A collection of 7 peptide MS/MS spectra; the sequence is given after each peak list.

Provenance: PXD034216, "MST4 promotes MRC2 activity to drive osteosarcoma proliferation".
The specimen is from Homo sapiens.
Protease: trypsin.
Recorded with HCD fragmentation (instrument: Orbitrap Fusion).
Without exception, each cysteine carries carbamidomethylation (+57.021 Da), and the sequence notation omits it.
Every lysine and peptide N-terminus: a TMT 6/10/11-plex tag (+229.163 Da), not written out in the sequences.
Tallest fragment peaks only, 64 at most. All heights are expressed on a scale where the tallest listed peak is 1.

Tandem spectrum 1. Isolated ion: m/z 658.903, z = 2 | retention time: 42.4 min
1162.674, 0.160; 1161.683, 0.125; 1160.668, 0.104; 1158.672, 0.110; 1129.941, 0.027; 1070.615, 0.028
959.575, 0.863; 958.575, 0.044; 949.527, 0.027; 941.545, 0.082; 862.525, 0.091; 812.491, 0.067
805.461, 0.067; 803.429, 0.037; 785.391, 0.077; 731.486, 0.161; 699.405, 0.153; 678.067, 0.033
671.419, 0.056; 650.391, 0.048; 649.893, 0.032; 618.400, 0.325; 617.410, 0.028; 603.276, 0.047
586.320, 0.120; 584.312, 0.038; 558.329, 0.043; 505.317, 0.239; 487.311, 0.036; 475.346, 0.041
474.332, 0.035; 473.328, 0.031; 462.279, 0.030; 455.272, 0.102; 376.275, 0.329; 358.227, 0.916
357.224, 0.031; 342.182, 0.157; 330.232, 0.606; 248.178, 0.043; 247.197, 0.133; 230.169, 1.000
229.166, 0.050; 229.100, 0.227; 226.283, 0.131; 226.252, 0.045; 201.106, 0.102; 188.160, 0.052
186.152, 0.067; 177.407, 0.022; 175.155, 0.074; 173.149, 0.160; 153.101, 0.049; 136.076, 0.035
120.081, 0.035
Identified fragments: whole tag at 230.169; b1+ at 358.227; y6+ at 959.575; a1+ at 330.232; y1+ at 376.275; y3+ at 618.400; y2+ at 505.317; int. PM at 229.100; y4+ at 731.486; int. PMI at 342.182; b4+ at 699.405; b3+ at 586.320; int. PM-CO at 201.106; y5+ at 862.525; b5+ at 812.491; prec-NH3++ at 650.391; a3+ at 558.329; int. PMILE at 584.312; y2-H2O+ at 487.311; prec-H2O++ at 649.893
Sequence: QPMILEK
Estimated confidence: 99%

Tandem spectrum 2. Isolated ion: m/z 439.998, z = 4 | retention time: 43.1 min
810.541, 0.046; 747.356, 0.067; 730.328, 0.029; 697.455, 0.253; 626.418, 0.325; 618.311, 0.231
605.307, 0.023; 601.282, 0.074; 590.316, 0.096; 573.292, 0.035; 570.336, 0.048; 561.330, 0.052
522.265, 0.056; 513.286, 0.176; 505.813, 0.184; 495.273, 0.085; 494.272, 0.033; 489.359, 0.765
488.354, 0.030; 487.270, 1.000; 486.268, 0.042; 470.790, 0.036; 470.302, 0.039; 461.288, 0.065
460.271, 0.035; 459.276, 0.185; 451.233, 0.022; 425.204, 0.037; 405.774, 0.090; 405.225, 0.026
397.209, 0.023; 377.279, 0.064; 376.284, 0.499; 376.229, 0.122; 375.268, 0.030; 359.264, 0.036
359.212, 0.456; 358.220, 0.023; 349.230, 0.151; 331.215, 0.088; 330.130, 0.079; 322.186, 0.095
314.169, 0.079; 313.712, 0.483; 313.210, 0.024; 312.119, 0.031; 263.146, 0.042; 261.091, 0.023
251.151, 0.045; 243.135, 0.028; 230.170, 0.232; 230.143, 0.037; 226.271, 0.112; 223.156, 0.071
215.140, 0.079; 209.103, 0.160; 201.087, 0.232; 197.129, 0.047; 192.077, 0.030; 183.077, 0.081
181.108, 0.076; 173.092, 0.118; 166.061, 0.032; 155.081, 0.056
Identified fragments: b2+ at 487.270; y2+ at 489.359; y3++ at 313.712; b1+ at 359.212; y3+ at 626.418; y4+ at 697.455; int. EA at 201.087; whole tag at 230.170; b3+ at 618.311; a2+ at 459.276; y7++ at 505.813; int. AH at 209.103; y4++ at 349.230; int. EA-CO at 173.092; a3+ at 590.316; int. IAH at 322.186; y5++ at 405.774; a1+ at 331.215; int. EA-H2O at 183.077; int. EI-CO at 215.140; int. EAE at 330.130; int. AEI at 314.169; int. AH-CO at 181.108; b3-NH3+ at 601.282; int. HL-CO at 223.156; b4+ at 747.356; y6-H2O++ at 461.288; y8-H2O++ at 561.330; y8++ at 570.336; y5+ at 810.541; int. HL at 251.151; int. EAE-H2O at 312.119; b4-NH3+ at 730.328; int. EI at 243.135; int. ME at 261.091
Sequence: EQMEAEIAHLK
Estimated confidence: 99%

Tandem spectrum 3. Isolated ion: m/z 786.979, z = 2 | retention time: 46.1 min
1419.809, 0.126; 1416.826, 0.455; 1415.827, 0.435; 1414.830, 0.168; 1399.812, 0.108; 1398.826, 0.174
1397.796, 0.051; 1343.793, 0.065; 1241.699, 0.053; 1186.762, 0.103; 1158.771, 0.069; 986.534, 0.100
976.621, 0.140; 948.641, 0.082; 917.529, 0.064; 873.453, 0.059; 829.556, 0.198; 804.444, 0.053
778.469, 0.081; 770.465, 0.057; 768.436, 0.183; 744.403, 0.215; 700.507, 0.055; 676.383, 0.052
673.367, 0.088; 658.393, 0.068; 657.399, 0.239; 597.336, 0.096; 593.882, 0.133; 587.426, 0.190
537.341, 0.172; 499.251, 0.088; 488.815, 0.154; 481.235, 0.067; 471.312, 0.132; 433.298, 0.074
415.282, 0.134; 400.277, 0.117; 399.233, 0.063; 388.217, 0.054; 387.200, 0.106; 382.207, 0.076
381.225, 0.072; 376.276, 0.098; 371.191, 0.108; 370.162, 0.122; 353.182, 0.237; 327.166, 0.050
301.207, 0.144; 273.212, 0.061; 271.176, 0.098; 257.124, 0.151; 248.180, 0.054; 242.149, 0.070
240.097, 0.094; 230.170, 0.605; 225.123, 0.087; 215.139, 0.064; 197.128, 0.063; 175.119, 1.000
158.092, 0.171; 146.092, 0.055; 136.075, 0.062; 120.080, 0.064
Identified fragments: y1+ at 175.119; whole tag at 230.170; y6+ at 744.403; b3+ at 829.556; b1+ at 587.426; b8+ at 1398.826; b5++ at 537.341; y1-NH3+ at 158.092; b4++ at 488.815; b4+ at 976.621; b6++ at 593.882; y3+ at 387.200; b6+ at 1186.762; y8+ at 986.534; y5+ at 597.336; prec-NH3++ at 778.469; a6+ at 1158.771; immonium F at 120.080; y7+ at 873.453; b2+ at 700.507
Sequence: KIEFPLPDR
Estimated confidence: 99%

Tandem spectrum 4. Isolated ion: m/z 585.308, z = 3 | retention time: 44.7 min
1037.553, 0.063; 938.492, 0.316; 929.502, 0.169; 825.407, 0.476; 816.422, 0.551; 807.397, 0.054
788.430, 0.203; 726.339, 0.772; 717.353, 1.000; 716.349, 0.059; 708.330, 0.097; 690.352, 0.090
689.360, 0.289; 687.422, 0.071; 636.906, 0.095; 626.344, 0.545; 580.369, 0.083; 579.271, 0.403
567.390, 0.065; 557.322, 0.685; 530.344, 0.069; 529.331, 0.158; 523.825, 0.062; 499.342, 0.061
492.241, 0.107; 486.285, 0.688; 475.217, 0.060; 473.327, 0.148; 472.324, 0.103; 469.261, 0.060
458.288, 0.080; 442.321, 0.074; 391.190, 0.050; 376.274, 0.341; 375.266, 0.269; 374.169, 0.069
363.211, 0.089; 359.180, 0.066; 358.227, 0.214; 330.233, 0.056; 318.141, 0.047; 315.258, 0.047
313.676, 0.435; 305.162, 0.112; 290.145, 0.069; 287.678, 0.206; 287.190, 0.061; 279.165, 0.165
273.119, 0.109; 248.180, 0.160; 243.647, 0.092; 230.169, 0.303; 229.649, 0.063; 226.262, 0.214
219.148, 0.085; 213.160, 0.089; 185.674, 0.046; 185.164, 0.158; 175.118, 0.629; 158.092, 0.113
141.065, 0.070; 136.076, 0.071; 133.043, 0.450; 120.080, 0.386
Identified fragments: b5+ at 717.353; y6+ at 726.339; b3+ at 486.285; b4+ at 557.322; y1+ at 175.118; b6+ at 816.422; y7+ at 825.407; immonium C(cam) at 133.043; y5+ at 579.271; immonium F at 120.080; y8+ at 938.492; whole tag at 230.169; a5+ at 689.360; b2+ at 358.227; a6+ at 788.430; b7+ at 929.502; a4+ at 529.331; int. VL-CO at 185.164; y1-NH3+ at 158.092; y2-NH3+ at 273.119; y4+ at 492.241; y6-H2O+ at 708.330; int. VL at 213.160; a3+ at 458.288; y3-NH3+ at 374.169; y2+ at 290.145; y9+ at 1037.553; b1+ at 287.190; y4-NH3+ at 475.217; b3-NH3+ at 469.261; a2+ at 330.233; y7-H2O+ at 807.397; y3+ at 391.190
Sequence: GAQACVLVFSTTDR
Estimated confidence: 99%

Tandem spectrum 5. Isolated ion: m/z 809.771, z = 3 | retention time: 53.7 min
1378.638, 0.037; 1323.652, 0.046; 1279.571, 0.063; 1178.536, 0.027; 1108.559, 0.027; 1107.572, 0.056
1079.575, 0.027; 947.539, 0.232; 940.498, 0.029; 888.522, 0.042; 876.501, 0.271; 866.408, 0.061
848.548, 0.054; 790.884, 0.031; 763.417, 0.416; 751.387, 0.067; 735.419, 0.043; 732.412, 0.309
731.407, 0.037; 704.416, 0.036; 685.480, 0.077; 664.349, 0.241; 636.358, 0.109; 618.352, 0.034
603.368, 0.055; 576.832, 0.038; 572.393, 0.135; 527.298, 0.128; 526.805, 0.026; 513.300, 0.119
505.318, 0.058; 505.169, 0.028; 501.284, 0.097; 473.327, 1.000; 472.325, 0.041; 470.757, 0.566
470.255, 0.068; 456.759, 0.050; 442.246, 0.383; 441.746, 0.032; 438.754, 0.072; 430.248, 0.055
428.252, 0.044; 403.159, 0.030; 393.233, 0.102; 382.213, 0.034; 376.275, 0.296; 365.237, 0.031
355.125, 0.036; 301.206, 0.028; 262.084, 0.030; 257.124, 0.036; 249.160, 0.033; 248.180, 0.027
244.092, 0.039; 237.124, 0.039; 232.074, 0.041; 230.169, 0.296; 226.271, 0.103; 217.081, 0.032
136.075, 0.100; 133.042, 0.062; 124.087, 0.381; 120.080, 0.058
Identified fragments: y2+ at 473.327; b5+ at 763.417; y1+ at 376.275; whole tag at 230.169; b6+ at 876.501; b4+ at 664.349; b7+ at 947.539; y3+ at 572.393; a4+ at 636.358; immonium Y at 136.075; b3+ at 501.284; y4+ at 685.480; immonium C(cam) at 133.042; b8+ at 1107.572; b2+ at 430.248; y5+ at 848.548; b10+ at 1323.652; a5+ at 735.419; int. AC at 232.074; int. DQ at 244.092; int. QQ at 257.124; int. TD at 217.081; int. CT at 262.084; int. CTDQ at 505.169; b1+ at 301.206; a8+ at 1079.575
Sequence: AEAYVLACTDQQYLVPK
Estimated confidence: 99%

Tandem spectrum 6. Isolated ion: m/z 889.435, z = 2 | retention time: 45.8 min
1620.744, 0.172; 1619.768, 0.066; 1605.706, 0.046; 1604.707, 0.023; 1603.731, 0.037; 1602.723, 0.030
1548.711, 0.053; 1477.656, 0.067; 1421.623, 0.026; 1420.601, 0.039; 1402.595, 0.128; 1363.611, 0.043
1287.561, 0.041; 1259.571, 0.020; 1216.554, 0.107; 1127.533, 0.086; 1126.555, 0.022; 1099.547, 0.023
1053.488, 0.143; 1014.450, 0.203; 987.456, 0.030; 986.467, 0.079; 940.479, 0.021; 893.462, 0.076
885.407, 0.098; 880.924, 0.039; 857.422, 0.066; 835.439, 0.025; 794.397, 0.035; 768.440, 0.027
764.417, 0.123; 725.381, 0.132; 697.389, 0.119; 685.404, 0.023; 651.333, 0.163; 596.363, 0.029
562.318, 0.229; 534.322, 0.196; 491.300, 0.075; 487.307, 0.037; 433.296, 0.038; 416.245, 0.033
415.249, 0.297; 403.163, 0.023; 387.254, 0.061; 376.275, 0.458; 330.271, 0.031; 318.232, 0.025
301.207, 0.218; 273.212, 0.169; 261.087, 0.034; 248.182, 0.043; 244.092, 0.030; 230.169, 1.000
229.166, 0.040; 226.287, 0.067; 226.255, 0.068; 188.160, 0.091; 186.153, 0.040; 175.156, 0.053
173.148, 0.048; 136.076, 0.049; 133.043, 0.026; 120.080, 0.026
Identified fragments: whole tag at 230.169; y1+ at 376.275; b2+ at 415.249; b3+ at 562.318; b1+ at 301.207; b6+ at 1014.450; a3+ at 534.322; a1+ at 273.212; y3+ at 651.333; y6+ at 1053.488; b4+ at 725.381; b9+ at 1402.595; y4+ at 764.417; a4+ at 697.389; y7+ at 1216.554; b5+ at 885.407; b7+ at 1127.533; y5+ at 893.462; y2+ at 491.300; y9+ at 1477.656; a5+ at 857.422; a2+ at 387.254; immonium Y at 136.076; y8+ at 1363.611; b8+ at 1287.561; prec-NH3++ at 880.924; immonium C(cam) at 133.043; immonium F at 120.080; int. CEL at 403.163; a7+ at 1099.547; a8+ at 1259.571
Sequence: ANFYCELCDK
Estimated confidence: 99%

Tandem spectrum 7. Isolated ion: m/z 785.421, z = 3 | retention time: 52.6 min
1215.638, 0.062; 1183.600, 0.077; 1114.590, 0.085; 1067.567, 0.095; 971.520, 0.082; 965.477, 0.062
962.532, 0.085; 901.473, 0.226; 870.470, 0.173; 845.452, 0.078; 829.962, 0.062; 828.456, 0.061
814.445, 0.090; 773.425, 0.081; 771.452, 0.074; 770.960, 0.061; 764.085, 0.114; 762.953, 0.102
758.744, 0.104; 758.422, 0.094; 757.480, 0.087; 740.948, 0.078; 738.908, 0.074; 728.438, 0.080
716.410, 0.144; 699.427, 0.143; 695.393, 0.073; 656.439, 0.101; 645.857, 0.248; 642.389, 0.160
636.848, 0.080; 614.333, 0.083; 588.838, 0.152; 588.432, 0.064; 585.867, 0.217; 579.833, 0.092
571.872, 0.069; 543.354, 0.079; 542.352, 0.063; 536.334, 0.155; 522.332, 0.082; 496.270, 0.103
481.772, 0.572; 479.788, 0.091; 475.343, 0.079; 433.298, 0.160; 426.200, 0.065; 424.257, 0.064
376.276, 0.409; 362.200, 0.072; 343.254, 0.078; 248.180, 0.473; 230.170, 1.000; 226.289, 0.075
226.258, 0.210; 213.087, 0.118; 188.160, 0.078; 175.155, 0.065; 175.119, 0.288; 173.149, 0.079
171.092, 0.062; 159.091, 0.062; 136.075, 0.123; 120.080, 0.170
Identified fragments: whole tag at 230.170; b4++ at 481.772; y1+ at 175.119; b7++ at 645.857; y8-CH4SO+ at 901.473; b6++ at 588.838; prec-CH4SO+++ at 764.085; b6-H2O++ at 579.833; y7-CH4SO+ at 814.445; b4+ at 962.532; y10-CH4SO+ at 1114.590; b10-H2O++ at 773.425; b7-H2O++ at 636.848; b9++ at 738.908; b8++ at 695.393; b3++ at 424.257; b11-H2O++ at 829.962; y11-CH4SO+ at 1215.638; y8+ at 965.477
Sequence: KMEDLTNVSSLLNM(ox)ER
Estimated confidence: 90%